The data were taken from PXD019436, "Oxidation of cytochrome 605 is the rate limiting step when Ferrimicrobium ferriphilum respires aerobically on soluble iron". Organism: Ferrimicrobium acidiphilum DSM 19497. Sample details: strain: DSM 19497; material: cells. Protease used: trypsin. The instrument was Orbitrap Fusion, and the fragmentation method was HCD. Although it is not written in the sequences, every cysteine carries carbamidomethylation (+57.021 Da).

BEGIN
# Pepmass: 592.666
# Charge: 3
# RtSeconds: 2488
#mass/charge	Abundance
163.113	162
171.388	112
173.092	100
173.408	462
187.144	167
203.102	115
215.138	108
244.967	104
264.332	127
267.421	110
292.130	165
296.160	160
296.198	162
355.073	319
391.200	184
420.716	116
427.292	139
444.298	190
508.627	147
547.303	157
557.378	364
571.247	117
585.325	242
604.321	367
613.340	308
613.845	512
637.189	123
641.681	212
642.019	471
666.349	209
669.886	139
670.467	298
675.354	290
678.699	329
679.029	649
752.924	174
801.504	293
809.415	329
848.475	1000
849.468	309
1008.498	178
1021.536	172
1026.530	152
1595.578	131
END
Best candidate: LTVLPGM[Oxidation]TVSTIASELK
ID confidence: fairly high, 90%
Theoretical neutral mass: 1774.9750 Da
Matched intensity: 21%
Cleavages seen: 4 of 16
Source protein: Endolytic murein transglycosylase (mltG, A0A0D8FXI7)
Precursor neutral mass: 1774.976 Da
Peak assignments:
187.144: a2
215.138: b2
296.198: b3-H2O
427.292: b4
547.303: y5
666.349: y13-H2O++
675.354: y13++
848.475: y8